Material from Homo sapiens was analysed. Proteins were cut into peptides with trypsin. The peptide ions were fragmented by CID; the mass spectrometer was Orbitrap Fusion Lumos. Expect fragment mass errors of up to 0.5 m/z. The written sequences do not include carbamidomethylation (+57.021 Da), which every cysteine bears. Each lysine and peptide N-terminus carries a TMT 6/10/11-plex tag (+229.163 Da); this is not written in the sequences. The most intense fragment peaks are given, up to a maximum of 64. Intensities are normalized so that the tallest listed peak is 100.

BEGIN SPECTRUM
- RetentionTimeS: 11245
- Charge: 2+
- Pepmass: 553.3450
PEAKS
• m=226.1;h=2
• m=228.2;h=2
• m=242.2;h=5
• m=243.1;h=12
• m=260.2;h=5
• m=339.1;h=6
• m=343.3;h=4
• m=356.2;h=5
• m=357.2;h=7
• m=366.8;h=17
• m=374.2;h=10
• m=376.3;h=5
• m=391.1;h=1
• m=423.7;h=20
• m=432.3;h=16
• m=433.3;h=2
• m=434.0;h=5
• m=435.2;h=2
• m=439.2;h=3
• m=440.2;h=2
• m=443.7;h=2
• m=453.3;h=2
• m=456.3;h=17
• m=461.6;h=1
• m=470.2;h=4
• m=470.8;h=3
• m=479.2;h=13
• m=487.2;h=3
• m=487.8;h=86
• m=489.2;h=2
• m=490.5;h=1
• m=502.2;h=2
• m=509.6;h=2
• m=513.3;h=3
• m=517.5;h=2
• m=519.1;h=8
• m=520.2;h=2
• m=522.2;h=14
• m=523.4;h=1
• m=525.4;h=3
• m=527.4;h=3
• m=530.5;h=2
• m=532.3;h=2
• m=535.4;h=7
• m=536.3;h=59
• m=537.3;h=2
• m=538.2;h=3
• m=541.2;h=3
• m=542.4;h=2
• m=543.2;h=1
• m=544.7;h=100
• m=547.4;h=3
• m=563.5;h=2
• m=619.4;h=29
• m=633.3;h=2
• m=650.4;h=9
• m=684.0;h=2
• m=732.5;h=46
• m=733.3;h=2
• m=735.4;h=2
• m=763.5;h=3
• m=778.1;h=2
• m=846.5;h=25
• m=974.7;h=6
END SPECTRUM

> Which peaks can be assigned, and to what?
y(2)-H2O: 242.2
y(2)-NH3: 243.1
y(2): 260.2
b(1): 343.3
y(3)-H2O: 356.2
y(3)-NH3: 357.2
y(3): 374.2
b(2): 456.3
y(4)-NH3: 470.2
prec-H2O(2+): 544.7
b(3): 619.4
y(5)-NH3: 633.3
y(5): 650.4
b(4): 732.5
b(4) M+1: 733.3
y(6): 763.5
b(5): 846.5
b(6): 974.7

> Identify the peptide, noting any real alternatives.
IIYLNQL (high)

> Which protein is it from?
Proteasome activator complex subunit 2 (PSME2, Q9UL46), residues 40 to 46.

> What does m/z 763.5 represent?
m/z 763.5 is due to y(6), that is, the last 6 residues (IYLNQL), charge 1+.

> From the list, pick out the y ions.
y2, y3, y5 and y6.

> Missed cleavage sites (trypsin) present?
No missed sites.